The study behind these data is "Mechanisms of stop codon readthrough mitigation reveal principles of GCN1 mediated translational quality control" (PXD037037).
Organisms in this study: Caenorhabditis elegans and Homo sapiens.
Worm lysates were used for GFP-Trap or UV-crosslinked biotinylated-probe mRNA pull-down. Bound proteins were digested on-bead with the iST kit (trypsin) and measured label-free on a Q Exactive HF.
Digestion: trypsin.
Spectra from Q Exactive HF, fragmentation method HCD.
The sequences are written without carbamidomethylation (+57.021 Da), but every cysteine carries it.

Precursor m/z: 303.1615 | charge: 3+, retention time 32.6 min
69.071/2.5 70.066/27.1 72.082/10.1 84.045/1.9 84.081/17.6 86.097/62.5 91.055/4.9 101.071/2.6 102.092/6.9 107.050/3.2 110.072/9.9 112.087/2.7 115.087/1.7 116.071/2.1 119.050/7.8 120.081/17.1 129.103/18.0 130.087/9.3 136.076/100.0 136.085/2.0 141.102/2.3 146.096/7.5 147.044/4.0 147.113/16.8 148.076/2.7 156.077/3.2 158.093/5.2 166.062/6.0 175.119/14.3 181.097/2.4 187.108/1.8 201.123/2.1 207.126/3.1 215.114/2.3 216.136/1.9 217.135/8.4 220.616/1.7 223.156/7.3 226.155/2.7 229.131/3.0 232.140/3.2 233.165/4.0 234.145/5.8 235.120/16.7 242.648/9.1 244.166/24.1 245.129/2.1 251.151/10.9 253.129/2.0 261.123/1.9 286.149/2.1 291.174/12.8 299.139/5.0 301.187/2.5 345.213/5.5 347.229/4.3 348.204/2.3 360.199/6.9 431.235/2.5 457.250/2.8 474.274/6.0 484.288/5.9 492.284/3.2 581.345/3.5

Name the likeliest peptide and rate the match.
YYPHISK (confidence 0.99)

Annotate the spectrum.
{"70.07": "Imm-P", "84.08": "Imm-K-NH3", "86.10": "Imm-L/I", "110.07": "Imm-H", "129.10": "y1-H2O", "130.09": "y1-NH3", "136.08": "Imm-Y", "147.11": "y1", "201.12": "int. IS", "207.13": "int. PH-CO", "216.14": "y2-H2O", "223.16": "int. HI-CO", "234.15": "y2", "235.12": "int. PH", "242.65": "y4^2", "251.15": "int. HI", "261.12": "int. YP", "291.17": "y5^2", "299.14": "a2", "347.23": "y3", "348.20": "int. PHI", "484.29": "y4", "581.35": "y5"}

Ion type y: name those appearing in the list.
y1, y2, y3, y4 and y5.

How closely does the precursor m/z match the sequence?
We calculate m/z 303.1606, so the error is +3.0 ppm.

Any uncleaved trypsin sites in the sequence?
None were missed.

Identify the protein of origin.
Lipoprotein (CELE_Y43F8A.2, Q9U2G6, Caenorhabditis elegans), residues 150 to 156.